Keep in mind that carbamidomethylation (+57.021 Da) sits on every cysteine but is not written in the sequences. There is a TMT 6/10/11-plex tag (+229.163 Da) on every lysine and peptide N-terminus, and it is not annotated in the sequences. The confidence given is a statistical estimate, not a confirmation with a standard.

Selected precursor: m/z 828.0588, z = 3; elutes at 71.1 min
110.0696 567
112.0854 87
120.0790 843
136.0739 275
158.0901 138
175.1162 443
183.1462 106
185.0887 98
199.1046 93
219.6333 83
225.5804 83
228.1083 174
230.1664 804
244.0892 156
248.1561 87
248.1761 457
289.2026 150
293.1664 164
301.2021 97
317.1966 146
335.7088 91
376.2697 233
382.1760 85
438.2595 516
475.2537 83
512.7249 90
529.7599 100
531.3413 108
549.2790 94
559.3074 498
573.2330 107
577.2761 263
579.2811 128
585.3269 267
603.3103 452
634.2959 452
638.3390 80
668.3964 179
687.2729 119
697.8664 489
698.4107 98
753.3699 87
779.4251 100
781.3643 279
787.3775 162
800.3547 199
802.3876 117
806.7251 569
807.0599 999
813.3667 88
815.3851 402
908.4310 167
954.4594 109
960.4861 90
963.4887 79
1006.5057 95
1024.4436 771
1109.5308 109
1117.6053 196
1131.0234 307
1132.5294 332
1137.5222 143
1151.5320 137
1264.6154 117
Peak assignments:
  175.1162 y1 +R
  475.2537 y4 +SNV
  603.3103 y5 +Q
  815.3851 y7 +PD
  787.3775 y13^2
  317.1966 b1 +S
  577.2761 b3 +ME
  634.2959 b4 +G
  781.3643 b5 +F
  1024.4436 b7 +QD
  1137.5222 b8 +L
  158.0901 y1-NH3
  954.4594 y8-NH3
  289.2026 a1
  549.2790 a3
  753.3699 a5
  1109.5308 a8
  806.7251 parent-CH4SO^3
  112.0854 immonium R-NH3
  120.0790 immonium F
  230.1664 whole tag
  807.0599 parent-CH4SO^3+i
Rank 1: SMEGFQDLLNM(ox)RPDQSNVR, probability 0.99
Formula: C100[13C]4H169N30[15N]O35S2
Explained intensity: 50%
Cleavages seen: 11 of 18
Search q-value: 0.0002
Residues whose order the peaks leave open: M2-E3, L9-R12, P13-D14, S16-V18

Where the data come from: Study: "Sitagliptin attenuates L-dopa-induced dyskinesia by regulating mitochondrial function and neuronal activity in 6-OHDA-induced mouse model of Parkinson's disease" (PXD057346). Taxon: Mus musculus. Sample details: run type: fraction series; material: striatum; mixed conditions: vehicle + L-dopa and sitagliptin + L-dopa; fraction: fraction 05. Peptides were generated by digestion with trypsin. The peptide ions were fragmented by HCD; the mass spectrometer was Orbitrap Exploris 240.